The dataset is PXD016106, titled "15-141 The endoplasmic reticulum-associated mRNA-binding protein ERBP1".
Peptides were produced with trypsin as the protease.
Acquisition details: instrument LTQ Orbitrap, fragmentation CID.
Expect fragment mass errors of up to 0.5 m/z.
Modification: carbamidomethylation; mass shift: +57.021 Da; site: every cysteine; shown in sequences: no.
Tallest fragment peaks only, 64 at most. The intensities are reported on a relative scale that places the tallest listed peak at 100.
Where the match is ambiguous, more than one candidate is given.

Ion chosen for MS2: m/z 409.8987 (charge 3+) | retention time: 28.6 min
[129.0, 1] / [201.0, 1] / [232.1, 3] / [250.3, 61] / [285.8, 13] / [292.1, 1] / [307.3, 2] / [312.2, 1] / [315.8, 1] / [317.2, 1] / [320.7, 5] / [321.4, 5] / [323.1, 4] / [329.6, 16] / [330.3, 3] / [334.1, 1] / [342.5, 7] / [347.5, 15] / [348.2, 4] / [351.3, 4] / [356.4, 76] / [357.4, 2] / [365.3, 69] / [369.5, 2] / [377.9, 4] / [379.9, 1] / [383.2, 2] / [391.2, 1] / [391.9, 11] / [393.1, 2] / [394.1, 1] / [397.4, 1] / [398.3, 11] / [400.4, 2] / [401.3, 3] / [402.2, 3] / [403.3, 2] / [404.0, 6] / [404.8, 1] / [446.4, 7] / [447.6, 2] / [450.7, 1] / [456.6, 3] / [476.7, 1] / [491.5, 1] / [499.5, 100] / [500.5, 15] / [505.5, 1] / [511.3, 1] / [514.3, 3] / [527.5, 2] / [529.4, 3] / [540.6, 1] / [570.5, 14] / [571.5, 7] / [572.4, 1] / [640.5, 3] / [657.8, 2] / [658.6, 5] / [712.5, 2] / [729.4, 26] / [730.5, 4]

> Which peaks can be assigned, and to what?
m/z 250.3: y4 2+
m/z 285.8: y5 2+
m/z 329.6: y6 2+
m/z 499.5: y4
m/z 570.5: y5
m/z 658.6: b7
m/z 729.4: b8
m/z 730.5: b8 isotope

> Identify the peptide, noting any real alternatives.
SIKGNASAPNLR (99%)

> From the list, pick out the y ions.
y4, y5 and y6.